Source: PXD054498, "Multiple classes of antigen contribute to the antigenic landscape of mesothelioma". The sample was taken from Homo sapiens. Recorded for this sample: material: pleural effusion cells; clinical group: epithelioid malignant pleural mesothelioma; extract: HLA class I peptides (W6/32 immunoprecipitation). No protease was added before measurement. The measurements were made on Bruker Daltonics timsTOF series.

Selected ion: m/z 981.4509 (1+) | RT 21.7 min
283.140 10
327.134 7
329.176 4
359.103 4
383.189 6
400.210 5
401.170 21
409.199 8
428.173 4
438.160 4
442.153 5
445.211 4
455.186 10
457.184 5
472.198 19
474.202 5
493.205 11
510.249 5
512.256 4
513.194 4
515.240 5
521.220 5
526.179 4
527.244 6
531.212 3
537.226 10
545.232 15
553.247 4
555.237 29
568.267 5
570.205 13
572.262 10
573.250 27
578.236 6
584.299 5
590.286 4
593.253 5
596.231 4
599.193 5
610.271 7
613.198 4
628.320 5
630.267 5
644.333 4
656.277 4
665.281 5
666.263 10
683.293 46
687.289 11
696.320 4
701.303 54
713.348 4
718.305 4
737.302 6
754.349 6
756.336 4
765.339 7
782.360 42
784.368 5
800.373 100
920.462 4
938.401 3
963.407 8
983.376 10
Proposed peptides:
* DIGDATQVY: 99%
Modified residues: none | Precursor mass error: -1.5 ppm | Bond coverage: 6 of 8 | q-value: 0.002 | Source protein: tRNA-splicing endonuclease subunit Sen15 (TSEN15, Q8WW01) | Location: 53-61
Fragment ions:
283.140 10 none
327.134 7 none
329.176 4 internal TQV
359.103 4 none
383.189 6 none
400.210 5 internal ATQV
401.170 21 b4
409.199 8 y3
428.173 4 none
438.160 4 none
442.153 5 none
445.211 4 none
455.186 10 none
457.184 5 none
472.198 19 b5
474.202 5 none
493.205 11 none
510.249 5 y4
512.256 4 none
513.194 4 none
515.240 5 none
521.220 5 none
526.179 4 none
527.244 6 none
531.212 3 none
537.226 10 none
545.232 15 none
553.247 4 none
555.237 29 b6-H2O
568.267 5 none
570.205 13 none
572.262 10 none
573.250 27 b6
578.236 6 none
584.299 5 none
590.286 4 none
593.253 5 none
596.231 4 none
599.193 5 none
610.271 7 none
613.198 4 none
628.320 5 none
630.267 5 none
644.333 4 none
656.277 4 none
665.281 5 none
666.263 10 none
683.293 46 b7-H2O
687.289 11 none
696.320 4 y6
701.303 54 b7
713.348 4 none
718.305 4 none
737.302 6 none
754.349 6 none
756.336 4 none
765.339 7 none
782.360 42 b8-H2O
784.368 5 none
800.373 100 b8
920.462 4 none
938.401 3 none
963.407 8 precursor-H2O
983.376 10 none